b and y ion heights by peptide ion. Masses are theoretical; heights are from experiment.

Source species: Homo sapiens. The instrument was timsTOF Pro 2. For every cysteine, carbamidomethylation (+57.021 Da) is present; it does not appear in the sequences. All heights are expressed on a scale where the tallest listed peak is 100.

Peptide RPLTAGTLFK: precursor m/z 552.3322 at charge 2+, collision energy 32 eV
(294.181 100) "y2"
(957.552 97) "b9"
(697.399 88) "b7"
(947.556 75) "y9"
(810.483 67) "b8"
(539.330 50) "b5"
(508.313 49) "y4"
(565.334 43) "y5"
(596.352 25) "b6"

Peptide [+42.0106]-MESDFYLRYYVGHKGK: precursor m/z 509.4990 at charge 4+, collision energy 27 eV
(692.380 100) "y11(2+)"
(823.428 81) "y13(2+)"
(1084.477 67) "b8"
(610.849 65) "y10(2+)"
(765.914 61) "y12(2+)"
(866.944 58) "y14(2+)"
(951.505 44) "y8"
(526.310 38) "y5"

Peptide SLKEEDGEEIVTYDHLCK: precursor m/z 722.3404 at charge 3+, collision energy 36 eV
(936.424 100) "y7"
(835.377 54) "y6"
(518.250 53) "y8(2+)"
(468.716 34) "y7(2+)"
(565.764 33) "b10(2+)"
(557.286 31) "y4"
(918.901 31) "y15(2+)"
(307.143 29) "y2"
(672.313 28) "y5"
(702.330 28) "b6"
(1035.493 28) "y8"
(665.822 26) "b12(2+)"
(1148.577 20) "y9"
(732.345 20) "y12(2+)"
(418.192 18) "y6(2+)"
(509.222 18) "b9(2+)"
(888.395 18) "b8"
(1017.437 18) "b9"
(854.380 18) "y14(2+)"
(587.304 17) "b5"
(444.701 16) "b8(2+)"
(639.313 16) "y10(2+)"
(615.298 15) "b11(2+)"
(873.397 14) "b15(2+)"
(929.939 14) "b16(2+)"
(703.835 14) "y11(2+)"
(759.352 14) "b7"
(574.792 12) "y9(2+)"
(458.261 12) "b4"
(1009.954 12) "b17(2+)"
(982.949 12) "y16(2+)"
(1330.637 12) "b12"
(420.228 11) "y3"
(1229.590 10) "b11"
(329.218 10) "b3"
(1277.620 8) "y10"
(1039.491 7) "y17(2+)"
(1130.521 6) "b10"

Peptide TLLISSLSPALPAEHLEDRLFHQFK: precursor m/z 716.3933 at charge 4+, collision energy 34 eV
(1024.539 100) "y17(2+)"
(883.952 86) "y14(2+)"
(1068.055 64) "y18(2+)"
(835.426 59) "y13(2+)"
(559.299 54) "y4"
(441.307 46) "b4"
(422.240 45) "y3"
(1211.629 38) "y21(2+)"
(666.857 36) "y10(2+)"
(940.494 35) "y15(2+)"
(1124.597 34) "y19(2+)"
(1168.113 31) "y20(2+)"
(328.223 31) "b3"
(215.139 29) "b2"
(912.540 27) "b9"
(976.013 26) "y16(2+)"
(615.371 26) "b6"
(488.280 26) "y7(2+)"
(799.907 23) "y12(2+)"
(815.487 22) "b8"
(983.577 17) "b10"
(944.507 10) "b18(2+)"
(822.472 3) "b16(2+)"

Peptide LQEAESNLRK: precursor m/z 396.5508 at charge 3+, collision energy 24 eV
(242.150 100) "b2"
(537.781 94) "y9(2+)"
(571.272 94) "b5"
(473.751 91) "y8(2+)"
(817.453 90) "y7"
(416.298 89) "y3"
(946.495 82) "y8"
(303.214 72) "y2"
(746.416 72) "y6"
(530.341 63) "y4"
(617.373 60) "y5"
(409.230 35) "y7(2+)"

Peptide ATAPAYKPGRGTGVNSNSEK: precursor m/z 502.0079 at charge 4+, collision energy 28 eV
(797.403 100) "y15(2+)"
(881.448 94) "y17(2+)"
(664.359 74) "b14(2+)"
(651.823 62) "y13(2+)"
(832.921 61) "y16(2+)"
(992.464 43) "y10"
(276.155 31) "y2"
(1302.640 18) "y13"
(564.262 6) "y5"
(1441.755 6) "b15"

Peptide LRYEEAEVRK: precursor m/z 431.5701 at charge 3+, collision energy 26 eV
(270.192 100) "b2"
(731.405 92) "y6"
(590.309 78) "y9(2+)"
(402.282 77) "y3"
(691.341 61) "b5"
(531.325 58) "y4"
(602.362 55) "y5"
(562.298 54) "b4"

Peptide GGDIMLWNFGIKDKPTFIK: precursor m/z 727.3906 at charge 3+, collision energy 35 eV
(230.077 100) "b3"
(797.443 92) "y13(2+)"
(733.461 72) "y6"
(704.403 64) "y12(2+)"
(848.488 61) "y7"
(605.366 54) "y5"
(853.985 48) "y14(2+)"
(919.505 40) "y15(2+)"

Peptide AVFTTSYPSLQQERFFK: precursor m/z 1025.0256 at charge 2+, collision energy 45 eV
(854.452 100) "y6"
(607.309 89) "b6"
(1182.627 80) "y9"
(1279.679 79) "y10"
(982.510 73) "y7"
(1067.541 72) "b10"
(1095.595 56) "y8"
(318.181 48) "b3"
(1529.775 44) "y12"
(520.277 40) "b5"
(1195.599 12) "b11"

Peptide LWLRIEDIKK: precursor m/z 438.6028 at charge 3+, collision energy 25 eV
(300.171 100) "b2"
(388.292 72) "y3"
(600.859 67) "y9(2+)"
(507.819 66) "y8(2+)"
(569.356 29) "b4"
(926.509 21) "b7"

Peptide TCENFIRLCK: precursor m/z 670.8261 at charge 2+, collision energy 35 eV
(921.425 100) "b7"
(262.086 90) "b2"
(950.524 71) "y7"
(391.128 61) "b3"
(420.228 58) "y3"
(1079.567 58) "y8"
(576.329 58) "y4"
(1034.509 57) "b8"
(689.413 55) "y5"
(1239.597 54) "y9"
(505.171 53) "b4"
(652.240 37) "b5"
(836.481 35) "y6"
(1194.539 17) "b9"

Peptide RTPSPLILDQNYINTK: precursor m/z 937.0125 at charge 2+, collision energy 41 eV
(362.203 100) "y3"
(765.462 84) "b7"
(1398.738 55) "b12"
(878.546 49) "b8"
(993.573 37) "b9"
(1108.563 17) "y9"

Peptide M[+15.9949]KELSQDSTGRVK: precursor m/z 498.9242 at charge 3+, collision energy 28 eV
(560.352 100) "y5"
(647.383 98) "y6"
(489.254 65) "y9(2+)"
(459.304 58) "y4"
(762.410 58) "y7"
(324.195 40) "y6(2+)"
(445.738 40) "y8(2+)"
(625.296 40) "b11(2+)"
(381.709 39) "y7(2+)"
(518.264 36) "b4"
(545.796 36) "y10(2+)"
(610.318 35) "y11(2+)"
(276.138 33) "b2"
(280.679 31) "y5(2+)"
(977.501 29) "y9"
(890.469 26) "y8"
(402.282 25) "y3"
(246.181 24) "y2"
(674.830 21) "b12(2+)"
(1219.628 19) "y11"
(1090.585 10) "y10"

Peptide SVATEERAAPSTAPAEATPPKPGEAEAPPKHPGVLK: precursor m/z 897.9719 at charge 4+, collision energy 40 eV
(636.315 100) "b13(2+)"
(1273.622 86) "b26(2+)"
(972.599 82) "y9"
(260.197 71) "y2"
(1075.584 64) "y21(2+)"
(1159.629 61) "y23(2+)"
(820.400 59) "b17(2+)"
(925.020 52) "y18(2+)"
(975.544 52) "y19(2+)"
(1043.636 48) "y10"
(522.322 47) "y10(2+)"
(650.398 45) "y6"
(1011.063 42) "y20(2+)"
(513.340 40) "y5"
(875.546 40) "y8"
(1271.623 31) "b13"
(915.453 30) "b9"